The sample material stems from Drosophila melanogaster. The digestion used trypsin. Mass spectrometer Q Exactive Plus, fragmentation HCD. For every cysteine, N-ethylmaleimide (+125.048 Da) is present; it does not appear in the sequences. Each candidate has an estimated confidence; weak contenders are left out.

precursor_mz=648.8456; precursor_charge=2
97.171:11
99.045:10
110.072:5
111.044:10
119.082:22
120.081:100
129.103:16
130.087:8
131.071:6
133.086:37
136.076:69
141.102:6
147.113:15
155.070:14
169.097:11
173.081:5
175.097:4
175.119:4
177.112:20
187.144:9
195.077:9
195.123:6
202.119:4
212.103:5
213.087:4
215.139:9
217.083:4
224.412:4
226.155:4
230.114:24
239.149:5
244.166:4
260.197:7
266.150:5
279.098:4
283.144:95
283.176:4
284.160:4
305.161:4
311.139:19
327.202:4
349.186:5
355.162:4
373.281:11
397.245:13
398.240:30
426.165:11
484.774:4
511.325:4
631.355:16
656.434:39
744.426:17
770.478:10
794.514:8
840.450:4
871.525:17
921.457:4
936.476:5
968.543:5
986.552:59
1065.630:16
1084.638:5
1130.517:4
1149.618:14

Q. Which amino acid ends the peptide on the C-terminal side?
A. K, that is, lysine.

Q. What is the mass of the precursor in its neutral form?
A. It comes to 1295.677 Da, via (m/z − 1.00728) × 2.

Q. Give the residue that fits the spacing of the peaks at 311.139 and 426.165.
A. It works out to 115.026, which fits aspartate (D) (residue mass 115.027).

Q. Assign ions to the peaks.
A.
ion	m/z
y1 +K	147.113
y2 +I	260.197
y3 +L	373.281
y6 +PSV	656.434
y7 +N	770.478
y8 +T	871.525
y9 +D	986.552
y10 +Y	1149.618
b2 +FY	311.139
b3 +D	426.165
y1-H2O	129.103
y1-NH3	130.087
y9-H2O	968.543
y9-H2O^2	484.774
a2	283.144
internal NP	212.103
internal DT	217.083
internal PSV-H2O	266.150
internal YD	279.098
internal PSV	284.160
internal PSVL	397.245
F immonium	120.081
Y immonium	136.076

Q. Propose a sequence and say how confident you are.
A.
  FYDTNPSVLIK - 0.99

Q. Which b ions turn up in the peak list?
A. b2 and b3.